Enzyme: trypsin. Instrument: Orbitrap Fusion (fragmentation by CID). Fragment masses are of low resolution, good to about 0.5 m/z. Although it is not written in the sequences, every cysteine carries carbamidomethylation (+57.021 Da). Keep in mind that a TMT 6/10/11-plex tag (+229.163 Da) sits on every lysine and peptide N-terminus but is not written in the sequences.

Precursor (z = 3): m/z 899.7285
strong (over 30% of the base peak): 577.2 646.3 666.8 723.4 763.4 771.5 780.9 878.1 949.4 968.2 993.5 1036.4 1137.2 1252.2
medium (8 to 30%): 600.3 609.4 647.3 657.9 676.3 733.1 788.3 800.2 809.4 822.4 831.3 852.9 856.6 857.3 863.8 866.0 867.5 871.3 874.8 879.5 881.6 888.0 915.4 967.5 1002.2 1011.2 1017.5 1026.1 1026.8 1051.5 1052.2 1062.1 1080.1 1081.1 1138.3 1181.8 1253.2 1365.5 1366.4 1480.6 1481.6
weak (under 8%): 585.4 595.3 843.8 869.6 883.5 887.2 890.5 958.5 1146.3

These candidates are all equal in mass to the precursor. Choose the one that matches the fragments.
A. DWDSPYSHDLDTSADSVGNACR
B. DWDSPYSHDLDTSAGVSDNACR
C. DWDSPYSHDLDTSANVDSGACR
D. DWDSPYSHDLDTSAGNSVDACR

DWDSPYSHDLDTSADSVGNACR, listed as A. Looking at matched b and y ions, we get 27 for A, 22 for B, 23 for C and 22 for D.

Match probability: 0.99
Matched peaks: 577.2 -> y5, 676.3 -> y6 +V, 763.4 -> y7 +S, 878.1 -> y8 +D, 949.4 -> y9 +A, 1036.4 -> y10 +S, 1365.5 -> y13 +LDT, 1480.6 -> y14 +D, 809.4 -> y15^2 +H, 852.9 -> y16^2 +S, 646.3 -> b3 +DWD, 733.1 -> b4 +S, 993.5 -> b6 +PY, 609.4 -> b8^2 +SH, 666.8 -> b9^2 +D, 780.9 -> b11^2 +LD, 831.3 -> b12^2 +T, 874.8 -> b13^2 +S, 968.2 -> b15^2 +AD, 1011.2 -> b16^2 +S, 1146.3 -> b19^2 +VGN, 843.8 -> y16-H2O^2, 822.4 -> b12-H2O^2, 866.0 -> b13-H2O^2, 723.4 -> b10^2 or y20^3, 647.3 -> b3 isotope, 1366.4 -> y13 isotope, 1481.6 -> y14 isotope